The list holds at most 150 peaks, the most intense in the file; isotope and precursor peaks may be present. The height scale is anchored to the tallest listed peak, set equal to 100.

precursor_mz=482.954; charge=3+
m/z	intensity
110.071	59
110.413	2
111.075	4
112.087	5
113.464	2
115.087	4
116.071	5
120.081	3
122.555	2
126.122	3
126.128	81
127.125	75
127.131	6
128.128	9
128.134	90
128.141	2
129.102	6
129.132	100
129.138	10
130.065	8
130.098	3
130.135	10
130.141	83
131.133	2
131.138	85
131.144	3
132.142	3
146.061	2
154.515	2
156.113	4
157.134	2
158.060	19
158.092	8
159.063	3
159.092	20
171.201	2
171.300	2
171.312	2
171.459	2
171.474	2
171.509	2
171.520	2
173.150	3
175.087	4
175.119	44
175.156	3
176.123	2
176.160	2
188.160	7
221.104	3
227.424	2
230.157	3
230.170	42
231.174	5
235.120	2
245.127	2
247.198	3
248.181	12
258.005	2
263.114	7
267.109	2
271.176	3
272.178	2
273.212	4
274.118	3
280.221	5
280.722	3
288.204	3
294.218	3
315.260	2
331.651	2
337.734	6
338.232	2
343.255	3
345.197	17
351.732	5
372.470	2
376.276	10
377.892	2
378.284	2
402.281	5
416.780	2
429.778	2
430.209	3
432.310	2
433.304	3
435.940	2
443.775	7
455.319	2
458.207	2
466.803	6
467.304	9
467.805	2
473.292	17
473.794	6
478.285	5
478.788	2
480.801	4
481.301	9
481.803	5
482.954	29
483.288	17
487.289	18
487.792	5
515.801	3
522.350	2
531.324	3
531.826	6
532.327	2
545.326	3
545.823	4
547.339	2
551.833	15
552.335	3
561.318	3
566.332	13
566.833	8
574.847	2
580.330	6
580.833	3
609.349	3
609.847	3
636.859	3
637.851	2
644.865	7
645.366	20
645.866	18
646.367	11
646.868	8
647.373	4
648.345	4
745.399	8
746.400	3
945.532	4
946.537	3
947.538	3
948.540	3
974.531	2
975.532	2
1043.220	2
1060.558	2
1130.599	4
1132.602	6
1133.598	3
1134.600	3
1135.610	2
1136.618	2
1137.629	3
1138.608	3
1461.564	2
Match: [TMT6plex]-DK[TMT6plex]PSSWLR (prob. 99%)
Modified residues: a TMT 6/10/11-plex tag on the N-terminus and a TMT 6/10/11-plex tag on K2
Molecular formula: C60[13C]8H109N15[15N]2O17
Bond coverage: 7 of 7
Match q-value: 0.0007
From protein: Ski oncogene (SKI, P12755)
Residues: 350-357
Taxon: Homo sapiens
Assignments: 175.12: y1 | 288.20: y2 | 561.32: y4 | 648.35: y5 | 745.40: y6 | 551.83: y7^2+ | 345.20: b1 | 351.73: b2^2+ | 443.78: b4^2+ | 487.29: b5^2+ | 580.33: b6^2+ | 158.09: y1-NH3 | 271.18: y2-NH3 | 478.29: b5-H2O^2+ | 482.95: parent^3+ | 458.21: internal PSSW | 112.09: Imm-R-NH3 | 159.09: Imm-W | 230.17: whole tag | 126.12: reporter ion | 126.13: reporter ion | 127.13: reporter ion | 127.13: reporter ion | 128.13: reporter ion | 128.13: reporter ion | 128.14: reporter ion | 129.13: reporter ion | 129.14: reporter ion | 130.14: reporter ion | 130.14: reporter ion | 131.13: reporter ion | 131.14: reporter ion | 131.14: reporter ion | 132.14: reporter ion iso1 | 176.12: y1 iso1 | 231.17: whole tag iso1 | 478.79: b5-H2O^2+ iso1 | 483.29: parent^3+ iso1 | 487.79: b5^2+ iso1 | 552.34: y7^2+ iso1 | 580.83: b6^2+ iso1 | 746.40: y6 iso1

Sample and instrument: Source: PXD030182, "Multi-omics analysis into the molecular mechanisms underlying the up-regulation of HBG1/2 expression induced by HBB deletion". The sample was sourced from Homo sapiens. FASP trypsin digestion, 6-plex TMT labelling, HPLC peptide fractionation, TiO2 phosphopeptide enrichment; nano-LC (EASY-nLC 1000) C18 gradient with formic acid/acetonitrile, Orbitrap Exploris 480, DDA top-15 HCD. Protein cleavage by trypsin. Peptides were fragmented with HCD.